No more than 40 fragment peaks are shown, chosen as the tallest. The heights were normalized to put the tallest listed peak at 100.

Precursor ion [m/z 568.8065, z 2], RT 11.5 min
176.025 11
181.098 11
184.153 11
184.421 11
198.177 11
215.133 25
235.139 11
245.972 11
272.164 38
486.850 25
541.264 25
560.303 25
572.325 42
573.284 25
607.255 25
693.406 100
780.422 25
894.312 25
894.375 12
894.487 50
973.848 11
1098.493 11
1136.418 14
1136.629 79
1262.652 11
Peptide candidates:
1. LENSPGGPIPR: strong, 90%
Molecular formula: C49H81N15O16
Error: -0.1 ppm
Intensity explained: 35%
Neutral mass: 1135.598 Da
Peak labels:
541.264,b5
560.303,precursor-17^2
693.406,y7
780.422,y8
894.487,y9

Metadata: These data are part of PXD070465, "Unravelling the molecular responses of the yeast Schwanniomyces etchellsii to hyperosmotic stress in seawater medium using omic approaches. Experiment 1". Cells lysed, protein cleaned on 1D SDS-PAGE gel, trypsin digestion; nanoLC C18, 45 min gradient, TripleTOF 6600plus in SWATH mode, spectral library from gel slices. Recorded for this sample: organism: Schwanniomyces etchellsii; strain: CECT 11406; material: yeast cells. Proteolysis was carried out with trypsin. Instrument: TripleTOF 6600+.